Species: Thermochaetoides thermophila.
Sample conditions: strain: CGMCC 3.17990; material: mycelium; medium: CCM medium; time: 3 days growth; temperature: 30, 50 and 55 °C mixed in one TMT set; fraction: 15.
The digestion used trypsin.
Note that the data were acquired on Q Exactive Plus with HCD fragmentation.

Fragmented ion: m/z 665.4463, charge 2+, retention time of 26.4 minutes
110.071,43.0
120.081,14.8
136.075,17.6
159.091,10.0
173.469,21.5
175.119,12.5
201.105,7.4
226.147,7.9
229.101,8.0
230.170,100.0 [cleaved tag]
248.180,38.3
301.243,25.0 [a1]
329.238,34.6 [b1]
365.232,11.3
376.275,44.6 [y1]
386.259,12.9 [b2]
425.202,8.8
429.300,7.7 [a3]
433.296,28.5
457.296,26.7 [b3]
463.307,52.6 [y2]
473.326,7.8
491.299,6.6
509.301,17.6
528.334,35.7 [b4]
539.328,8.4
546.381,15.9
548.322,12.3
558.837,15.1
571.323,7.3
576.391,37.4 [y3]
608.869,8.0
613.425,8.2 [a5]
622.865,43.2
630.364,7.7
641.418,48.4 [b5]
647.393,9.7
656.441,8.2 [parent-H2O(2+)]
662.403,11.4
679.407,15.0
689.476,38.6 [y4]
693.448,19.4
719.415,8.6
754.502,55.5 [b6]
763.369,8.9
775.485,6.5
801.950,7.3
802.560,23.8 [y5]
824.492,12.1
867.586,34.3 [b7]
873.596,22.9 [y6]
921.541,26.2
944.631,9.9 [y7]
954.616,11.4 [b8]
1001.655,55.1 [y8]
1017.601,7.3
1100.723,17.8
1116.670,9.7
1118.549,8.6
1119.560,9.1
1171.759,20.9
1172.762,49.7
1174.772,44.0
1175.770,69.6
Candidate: [TMT6plex]-VGAALLISK[TMT6plex]
Assignment confidence: very strong, 99%
Modified residues: a TMT 6/10/11-plex tag on the N-terminus and a TMT 6/10/11-plex tag on K9 | Formula: C56[13C]8H114N12[15N]2O15 | Mass error: -1.3 ppm | Intensity explained: 48% | Protein match: Cytidine deaminase (CTHT_0057810, G0SCN0) | Location: 54-62 | Species: Chaetomium thermophilum